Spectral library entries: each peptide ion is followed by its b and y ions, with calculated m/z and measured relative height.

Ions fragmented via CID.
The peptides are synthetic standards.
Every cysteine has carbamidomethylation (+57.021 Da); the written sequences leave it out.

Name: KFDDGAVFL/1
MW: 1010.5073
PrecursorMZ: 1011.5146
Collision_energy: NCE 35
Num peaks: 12
378.24 2 y3
391.20 8 b3
449.28 1 y4
506.22 53 b4
506.30 53 y5
563.25 2 b5
621.32 1 y6
634.28 22 b6
733.35 100 b7
736.35 1 y7
880.42 83 b8
883.42 2 y8

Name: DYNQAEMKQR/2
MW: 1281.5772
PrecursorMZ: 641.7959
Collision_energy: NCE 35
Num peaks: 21
279.10 6 b2
303.18 14 y2
346.18 1 y5++
393.14 5 b3
431.27 13 y3
445.73 4 y7++
490.71 2 b8++
502.75 30 y8++
521.20 8 b4
554.74 3 b9++
562.31 35 y4
584.28 100 y9++
592.24 16 b5
691.36 29 y5
721.28 5 b6
762.39 41 y6
852.32 6 b7
890.45 12 y7
980.41 2 b8
1004.49 7 y8
1108.47 10 b9

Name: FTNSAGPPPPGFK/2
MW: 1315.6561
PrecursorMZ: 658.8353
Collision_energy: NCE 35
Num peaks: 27
249.12 2 b2
294.18 1 y2
351.20 2 y3
363.17 2 b3
370.21 1 y7++
398.72 1 y8++
434.24 1 y9++
448.26 7 y4
450.20 5 b4
521.24 18 b5
534.78 9 y11++
545.31 9 y5
578.26 14 b6
585.30 3 y12++
642.36 8 y6
675.31 1 b7
739.41 75 y7
772.36 2 b8
796.44 100 y8
867.47 19 y9
869.42 4 b9
954.50 8 y10
966.47 1 b10
1023.49 1 b11
1068.55 7 y11
1169.59 1 y12
1170.56 3 b12

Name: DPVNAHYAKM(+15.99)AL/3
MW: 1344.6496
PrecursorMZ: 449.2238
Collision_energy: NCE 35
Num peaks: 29
132.10 1 y1
203.14 1 y2
213.09 12 b2
275.16 1 y5++
312.16 13 b3
317.65 7 b6++
350.17 2 y3
356.69 7 y6++
425.22 12 y7++
426.20 6 b4
460.74 12 y8++
478.27 4 y4
497.24 2 b5
498.75 1 b9++
517.76 69 y9++
549.31 8 y5
567.29 100 y10++
572.27 8 b10++
607.78 7 b11++
615.82 12 y11++
634.29 5 b6
712.37 9 y6
797.36 1 b7
849.43 1 y7
868.39 1 b8
920.47 1 y8
996.49 1 b9
1034.51 1 y9
1143.53 1 b10

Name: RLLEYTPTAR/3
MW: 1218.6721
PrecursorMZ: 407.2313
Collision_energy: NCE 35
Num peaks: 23
174.11 1 y3++
175.12 7 y1
192.14 1 b3++
222.63 41 y4++
246.16 2 y2
256.66 2 b4++
270.19 1 b2
273.16 7 y5++
338.19 4 b5++
347.20 5 y3
354.69 8 y6++
383.28 4 b3
388.72 100 b6++
419.21 1 y7++
437.25 1 b7++
444.26 87 y4
487.77 1 b8++
512.32 9 b4
523.29 2 b9++
545.30 5 y5
675.38 18 b5
708.37 1 y6
776.43 22 b6

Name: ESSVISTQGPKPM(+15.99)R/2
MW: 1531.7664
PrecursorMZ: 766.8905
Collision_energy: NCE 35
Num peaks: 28
304.11 3 b3
322.15 1 y2
403.18 6 b4
415.22 1 y7++
419.21 12 y3
509.26 6 y9++
516.27 5 b5
547.30 1 y4
565.80 7 y10++
603.30 2 b6
606.32 1 b12++
615.34 4 y11++
644.35 11 y5
658.85 6 y12++
701.38 20 y6
702.37 18 y13++
704.35 2 b7
829.43 6 y7
832.40 3 b8
889.43 100 b9
930.48 8 y8
986.48 1 b10
1017.51 50 y9
1114.57 6 b11
1130.60 11 y10
1229.67 1 y11
1316.70 1 y12
1358.66 3 b13

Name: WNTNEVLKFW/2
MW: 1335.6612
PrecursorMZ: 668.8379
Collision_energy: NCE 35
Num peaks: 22
205.10 22 y1
301.13 20 b2
352.17 100 y2
402.18 7 b3
411.23 1 y6++
480.26 100 y3
493.26 3 b8++
516.22 5 b4
518.78 5 y8++
566.79 14 b9++
575.80 2 y9++
593.34 69 y4
645.26 32 b5
692.41 36 y5
744.33 24 b6
821.46 19 y6
857.42 45 b7
935.50 24 y7
985.51 98 b8
1036.55 60 y8
1132.58 100 b9
1150.59 11 y9

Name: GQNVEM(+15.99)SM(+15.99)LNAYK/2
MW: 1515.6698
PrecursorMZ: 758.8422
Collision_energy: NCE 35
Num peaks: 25
300.13 9 b3
310.18 19 y2
378.19 1 y6++
381.21 18 y3
399.20 20 b4
495.23 27 y8++
495.26 27 y4
528.24 6 b5
559.75 3 y9++
608.34 16 y5
609.28 6 y10++
666.30 40 y11++
675.28 8 b6
730.33 2 y12++
762.31 1 b7
842.41 28 y7
909.34 7 b8
989.44 40 y8
1022.43 16 b9
1118.49 100 y9
1136.47 12 b10
1207.51 21 b11
1217.55 20 y10
1331.60 14 y11
1370.57 17 b12

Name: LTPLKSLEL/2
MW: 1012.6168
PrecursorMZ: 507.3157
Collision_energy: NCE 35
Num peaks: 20
215.14 34 b2
277.19 1 b5++
295.18 1 y5++
312.19 1 b3
320.71 1 b6++
351.72 1 y6++
377.25 1 b7++
400.25 46 y7++
425.28 2 b4
441.77 5 b8++
450.77 5 y8++
461.26 1 y4
553.37 1 b5
589.36 5 y5
640.40 1 b6
702.44 3 y6
753.49 3 b7
799.49 100 y7
882.53 6 b8
900.54 1 y8